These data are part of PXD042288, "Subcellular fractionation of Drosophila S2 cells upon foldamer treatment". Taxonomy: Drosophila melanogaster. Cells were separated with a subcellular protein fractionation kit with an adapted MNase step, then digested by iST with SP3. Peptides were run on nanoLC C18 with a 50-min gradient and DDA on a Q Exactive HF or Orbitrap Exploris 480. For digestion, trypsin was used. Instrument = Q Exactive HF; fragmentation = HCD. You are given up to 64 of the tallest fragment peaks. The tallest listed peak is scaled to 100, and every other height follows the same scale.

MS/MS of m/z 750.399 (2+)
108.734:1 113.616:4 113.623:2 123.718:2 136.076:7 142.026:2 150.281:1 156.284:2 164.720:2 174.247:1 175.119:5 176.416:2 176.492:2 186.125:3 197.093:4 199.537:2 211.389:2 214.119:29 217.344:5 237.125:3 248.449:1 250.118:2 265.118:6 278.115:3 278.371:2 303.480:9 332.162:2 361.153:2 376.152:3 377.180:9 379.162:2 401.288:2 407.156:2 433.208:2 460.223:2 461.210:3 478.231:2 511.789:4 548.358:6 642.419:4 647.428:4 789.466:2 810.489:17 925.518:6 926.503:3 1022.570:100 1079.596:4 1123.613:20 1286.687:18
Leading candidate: VNYTPDYVFLLR
Confidence: very high
Other possibilities: none
Modifications: none
Calculated mass: 1498.7820 Da
Intensity explained: 81%
From protein: Clathrin heavy chain (Chc, P29742)
Organism: Drosophila melanogaster
Residues whose order the peaks leave open: V1-N2
Matched peaks: 136.076 (imm. Y) | 175.119 (y1) | 186.125 (a2) | 197.093 (b2-17) | 214.119 (b2) | 237.125 (YT-28 internal) | 250.118 (NY-28 internal) | 265.118 (YT internal) | 278.115 (NY internal) | 361.153 (NYT-18 internal) | 376.152 (PDY internal) | 377.180 (b3) | 379.162 (NYT internal) | 401.288 (y3) | 460.223 (b4-18) | 461.210 (b4-17) | 478.231 (b4) | 511.789 (y8^2+) | 548.358 (y4) | 647.428 (y5) | 810.489 (y6) | 925.518 (y7) | 1022.570 (y8) | 1123.613 (y9) | 1286.687 (y10)